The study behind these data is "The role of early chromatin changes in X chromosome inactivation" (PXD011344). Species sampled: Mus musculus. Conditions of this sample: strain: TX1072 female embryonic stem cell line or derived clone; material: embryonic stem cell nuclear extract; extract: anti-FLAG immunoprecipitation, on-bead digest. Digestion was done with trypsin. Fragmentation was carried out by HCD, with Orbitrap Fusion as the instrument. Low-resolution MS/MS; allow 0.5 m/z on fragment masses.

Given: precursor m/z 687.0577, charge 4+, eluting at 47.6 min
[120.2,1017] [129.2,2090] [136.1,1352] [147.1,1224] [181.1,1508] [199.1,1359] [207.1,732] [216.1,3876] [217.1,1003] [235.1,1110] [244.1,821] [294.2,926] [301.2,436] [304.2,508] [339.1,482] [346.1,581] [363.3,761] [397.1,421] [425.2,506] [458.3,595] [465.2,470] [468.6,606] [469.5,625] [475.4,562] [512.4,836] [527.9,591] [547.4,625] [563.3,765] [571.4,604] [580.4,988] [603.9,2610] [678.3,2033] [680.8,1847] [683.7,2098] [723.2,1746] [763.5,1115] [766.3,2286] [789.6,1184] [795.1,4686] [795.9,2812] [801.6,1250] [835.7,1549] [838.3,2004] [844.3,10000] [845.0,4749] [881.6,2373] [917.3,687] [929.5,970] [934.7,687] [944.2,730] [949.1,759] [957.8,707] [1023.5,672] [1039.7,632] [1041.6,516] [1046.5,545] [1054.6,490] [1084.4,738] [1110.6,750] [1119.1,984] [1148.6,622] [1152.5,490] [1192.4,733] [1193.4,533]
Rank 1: SQFSESESRSPLEEESHSTWMFK
Probability correct: 0.99
Modifications: none
Theoretical neutral mass: 2744.2024 Da
Error: -0.3 ppm
Cleavages seen: 10 of 22
Neutral mass: 2744.202 Da
Peak identities: {"Imm-F": 120.2, "y1-H2O": 129.2, "y1": 147.1, "b2-NH3": 199.1, "b2": 216.1, "y2": 294.2, "b3-NH3": 346.1, "b3": 363.3, "y3": 425.2, "y8^2": 512.4, "b10^2": 563.3, "y18^3": 723.2, "y19^3": 766.3, "y20^3 or b7": 795.1, "y21^3": 844.3, "y8": 1023.5, "y19^2": 1148.6, "y9": 1152.5}